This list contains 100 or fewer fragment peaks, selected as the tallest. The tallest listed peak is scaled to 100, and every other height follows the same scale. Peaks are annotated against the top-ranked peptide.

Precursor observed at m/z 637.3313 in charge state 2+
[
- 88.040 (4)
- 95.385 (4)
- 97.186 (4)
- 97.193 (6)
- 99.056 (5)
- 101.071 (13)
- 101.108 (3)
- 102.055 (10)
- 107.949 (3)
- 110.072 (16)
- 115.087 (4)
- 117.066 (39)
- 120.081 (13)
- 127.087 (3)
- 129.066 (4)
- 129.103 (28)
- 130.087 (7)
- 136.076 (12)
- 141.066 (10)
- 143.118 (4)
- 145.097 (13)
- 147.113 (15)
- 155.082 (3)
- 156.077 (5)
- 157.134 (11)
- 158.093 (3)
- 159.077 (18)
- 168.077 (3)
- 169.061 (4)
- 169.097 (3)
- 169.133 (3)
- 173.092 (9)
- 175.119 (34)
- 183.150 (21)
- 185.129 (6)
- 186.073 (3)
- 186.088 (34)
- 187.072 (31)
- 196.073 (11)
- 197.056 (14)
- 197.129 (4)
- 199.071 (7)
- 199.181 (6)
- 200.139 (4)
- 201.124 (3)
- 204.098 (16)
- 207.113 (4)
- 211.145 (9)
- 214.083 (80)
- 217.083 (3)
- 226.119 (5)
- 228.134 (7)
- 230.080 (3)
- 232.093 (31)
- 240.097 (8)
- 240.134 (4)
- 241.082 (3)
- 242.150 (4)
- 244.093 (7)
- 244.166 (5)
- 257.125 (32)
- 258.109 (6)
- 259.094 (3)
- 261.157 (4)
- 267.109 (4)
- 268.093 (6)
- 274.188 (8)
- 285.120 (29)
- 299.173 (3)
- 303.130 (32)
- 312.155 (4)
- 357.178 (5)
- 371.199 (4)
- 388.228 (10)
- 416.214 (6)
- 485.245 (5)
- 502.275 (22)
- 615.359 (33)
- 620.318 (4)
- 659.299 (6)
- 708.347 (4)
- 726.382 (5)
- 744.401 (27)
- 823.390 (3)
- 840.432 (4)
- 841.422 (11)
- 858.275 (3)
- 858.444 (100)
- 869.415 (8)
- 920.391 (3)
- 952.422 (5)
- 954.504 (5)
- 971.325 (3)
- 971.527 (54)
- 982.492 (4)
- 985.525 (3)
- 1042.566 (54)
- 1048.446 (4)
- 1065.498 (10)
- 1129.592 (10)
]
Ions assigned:
| m/z | ion |
|---|---|
| 175.119 | y1 +R |
| 274.188 | y2 +V |
| 388.228 | y3 +N |
| 502.275 | y4 +N |
| 615.359 | y5 +L |
| 744.401 | y6 +E |
| 858.444 | y7 +N |
| 971.527 | y8 +I |
| 1042.566 | y9 +A |
| 1129.592 | y10 +S |
| 232.093 | b2 +(cam)-SS |
| 303.130 | b3 +A |
| 416.214 | b4 +I |
| 659.299 | b6 +NE |
| 158.093 | y1-NH3 |
| 485.245 | y4-NH3 |
| 840.432 | y7-H2O |
| 841.422 | y7-NH3 |
| 954.504 | y8-NH3 |
| 214.083 | b2-H2O |
| 285.120 | b3-H2O |
| 117.066 | a1 |
| 204.098 | a2 |
| 141.066 | SA-H2O internal |
| 157.134 | AI-CO internal |
| 159.077 | SA internal |
| 185.129 | AI internal |
| 200.139 | IN-CO internal |
| 228.134 | IN internal |
| 244.093 | NE internal |
| 299.173 | AIN internal |
| 357.178 | INE internal |
| 102.055 | immonium E |
First choice: (cam)-SSAINELNNVR
Match probability: 0.90
Modified residues: carbamidomethylation on the N-terminus
Calculated mass: 1272.6422 Da
Precursor error: +4.6 ppm
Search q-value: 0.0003
Source protein: Myosin heavy chain isoform B (Mhc, A0A1B1NJ74)
Location: 1227-1237
Measured neutral mass: 1272.648 Da

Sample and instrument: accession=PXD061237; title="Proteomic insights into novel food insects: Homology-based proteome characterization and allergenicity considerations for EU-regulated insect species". The sample: material: dried whole insect powder. Proteins were digested with trypsin. Instrument = Q Exactive HF.